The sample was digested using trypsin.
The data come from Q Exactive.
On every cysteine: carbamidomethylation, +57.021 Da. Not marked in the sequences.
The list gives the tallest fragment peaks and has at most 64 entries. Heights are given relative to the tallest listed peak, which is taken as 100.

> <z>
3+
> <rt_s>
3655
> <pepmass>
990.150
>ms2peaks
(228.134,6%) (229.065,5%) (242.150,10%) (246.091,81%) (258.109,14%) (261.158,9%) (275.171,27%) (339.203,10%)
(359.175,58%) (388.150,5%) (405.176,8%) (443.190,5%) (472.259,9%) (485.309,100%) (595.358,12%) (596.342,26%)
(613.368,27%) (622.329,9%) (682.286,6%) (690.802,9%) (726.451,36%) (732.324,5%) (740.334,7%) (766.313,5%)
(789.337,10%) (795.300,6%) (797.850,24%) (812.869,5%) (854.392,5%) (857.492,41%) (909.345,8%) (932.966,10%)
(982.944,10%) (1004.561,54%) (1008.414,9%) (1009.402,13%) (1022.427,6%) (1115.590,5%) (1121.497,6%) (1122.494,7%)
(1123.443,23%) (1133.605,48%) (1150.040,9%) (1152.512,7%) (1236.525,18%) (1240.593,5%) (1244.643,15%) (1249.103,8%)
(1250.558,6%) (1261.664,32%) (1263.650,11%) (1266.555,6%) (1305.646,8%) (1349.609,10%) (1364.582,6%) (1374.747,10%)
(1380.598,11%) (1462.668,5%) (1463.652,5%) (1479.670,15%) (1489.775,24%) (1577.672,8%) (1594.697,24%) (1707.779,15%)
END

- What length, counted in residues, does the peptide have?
  The peptide has 27 residues.

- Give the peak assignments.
  275.17 y3, 485.31 y5, 613.37 y6, 726.45 y7, 857.49 y8, 1004.56 y9, 1133.61 y10, 1261.66 y11, 1374.75 y12, 1489.78 y13, 1249.10 y23(2+), 1305.65 y24(2+), 246.09 b2, 359.18 b3, 472.26 b4, 1152.51 b11, 1266.56 b12, 1380.60 b13, 690.80 b13(2+), 1479.67 b14, 740.33 b14(2+), 1594.70 b15, 797.85 b15(2+), 1707.78 b16, 854.39 b16(2+), 982.94 b18(2+), 596.34 y6-17, 1115.59 y10-18, 1244.64 y11-17, 622.33 y11-18(2+), 229.07 b2-17, 682.29 b13-17(2+), 1577.67 b15-17, 789.34 b15-17(2+), 228.13 int(NI), 242.15 int(IQ), 258.11 int(QE), 339.20 int(IQP), 405.18 int(QEF), 443.19 int(DNNV)

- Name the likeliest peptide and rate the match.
  MNIINGGEHADNNVDIQEFMIQPIGAK
Est. probability: 0.99
Could also be: none close

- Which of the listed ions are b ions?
  b2, b3, b4, b11, b12, b13, b14, b15, b16 and b18.

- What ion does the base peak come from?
  The ion y5 gives the peak at m/z 485.309; it corresponds to the last 5 residues (PIGAK), charge 1+.